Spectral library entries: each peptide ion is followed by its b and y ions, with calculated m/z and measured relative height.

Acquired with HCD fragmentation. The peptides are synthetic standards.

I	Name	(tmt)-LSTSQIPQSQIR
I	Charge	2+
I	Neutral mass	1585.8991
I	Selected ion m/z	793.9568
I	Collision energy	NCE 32
# mass/charge,Height,annotation
175.12,0.33,y1
288.20,0.06,y2
343.25,0.53,b1
364.71,0.02,y6 2+
416.26,0.04,y3
430.29,0.23,b2
503.29,0.04,y4
531.33,0.15,b3
618.37,0.14,b4
631.35,0.03,y5
728.40,0.91,y6
746.42,0.75,b5
841.49,0.17,y7
859.51,1.00,b6
956.56,0.01,b7
969.55,0.10,y8
1056.58,0.20,y9
1084.62,0.07,b8
1157.63,0.18,y10
1171.65,0.04,b9
1244.66,0.57,y11
1299.71,0.06,b10
1412.79,0.11,b11

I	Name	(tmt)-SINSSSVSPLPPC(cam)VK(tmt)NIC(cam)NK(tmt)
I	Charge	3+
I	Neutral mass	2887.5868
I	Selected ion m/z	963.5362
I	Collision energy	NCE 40
# mass/charge,Height,annotation
317.20,0.67,b1
376.28,0.29,y1
430.29,0.35,b2
490.32,0.14,y2
544.33,0.47,b3
617.87,0.06,y6 2+
631.36,0.36,b4
650.35,0.40,y3
667.40,0.07,y7 2+
718.39,0.49,b5
747.42,0.11,y8 2+
763.43,0.15,y4
795.95,0.36,y9 2+
805.43,1.00,b6
844.47,0.91,y10 2+
877.48,0.37,y5
904.49,0.58,b7
949.54,0.03,y12 2+
991.53,0.88,b8
1006.57,0.02,b15 2+
1063.59,0.03,b16 2+
1088.58,0.10,b9
1201.66,0.30,b10
1234.73,0.17,y6
1333.80,0.04,y7
1493.83,0.06,y8
1590.89,0.13,y9
1687.94,0.17,y10

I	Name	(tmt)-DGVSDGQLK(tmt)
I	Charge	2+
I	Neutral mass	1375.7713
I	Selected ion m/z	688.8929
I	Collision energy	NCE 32
# mass/charge,Height,annotation
345.20,0.40,b1
376.28,0.37,y1
402.22,0.13,b2
489.36,0.17,y2
501.29,0.30,b3
588.32,0.07,b4
617.42,0.03,y3
674.44,0.93,y4
703.35,1.00,b5
760.37,0.03,b6
789.47,0.10,y5
876.50,0.33,y6
888.43,0.20,b7
975.57,0.03,y7
1001.51,0.20,b8
1032.59,0.37,y8

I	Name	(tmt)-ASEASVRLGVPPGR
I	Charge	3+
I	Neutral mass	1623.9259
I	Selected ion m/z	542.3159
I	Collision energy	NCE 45
# mass/charge,Height,annotation
165.10,0.01,y3 2+
175.12,0.88,y1
213.63,0.09,y4 2+
232.14,0.08,y2
301.21,0.20,b1
329.19,0.30,y3
388.24,0.18,b2
426.25,1.00,y4
465.76,0.20,b7 2+
475.80,0.03,y9 2+
517.28,0.53,b3
519.31,0.04,y10 2+
522.31,0.05,b8 2+
525.31,0.10,y5
550.82,0.52,b9 2+
554.83,0.16,y11 2+
582.34,0.45,y6
588.32,0.51,b4
600.35,0.26,b10 2+
619.35,0.03,y12 2+
648.88,0.03,b11 2+
662.87,0.04,y13 2+
675.35,0.63,b5
695.42,0.38,y7
697.40,0.02,b12 2+
725.91,0.05,b13 2+
774.42,0.15,b6
1100.63,0.04,b9

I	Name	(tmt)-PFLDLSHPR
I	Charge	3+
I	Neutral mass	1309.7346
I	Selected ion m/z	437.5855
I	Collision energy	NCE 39
# mass/charge,Height,annotation
175.12,0.33,y1
205.12,0.15,y3 2+
248.63,0.10,y4 2+
272.17,0.83,y2
305.18,0.04,y5 2+
327.22,0.05,b1
409.23,0.26,y3
474.29,1.00,b2
496.26,0.67,y4
587.38,0.21,b3
609.35,0.21,y5
702.40,0.77,b4
724.37,0.20,y6
815.49,0.06,b5
837.46,0.02,y7
902.52,0.03,b6
984.53,0.01,y8

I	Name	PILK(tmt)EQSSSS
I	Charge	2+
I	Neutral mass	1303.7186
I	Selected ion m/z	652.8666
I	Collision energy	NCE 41
# mass/charge,Height,annotation
106.05,0.04,y1
193.08,0.20,y2
211.14,1.00,b2
324.23,0.12,b3
405.77,0.11,b5 2+
469.80,0.03,b6 2+
681.49,0.38,b4
810.53,0.26,b5
938.59,0.09,b6
981.51,0.30,y7
1094.59,0.45,y8
1207.67,0.11,y9

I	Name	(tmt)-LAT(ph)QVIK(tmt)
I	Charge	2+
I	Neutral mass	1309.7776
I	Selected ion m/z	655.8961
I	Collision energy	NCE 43
# mass/charge,Height,annotation
343.25,0.95,b1
376.28,1.00,y1
414.29,0.37,b2
489.36,0.63,y2
588.43,0.26,y3
716.49,0.16,y4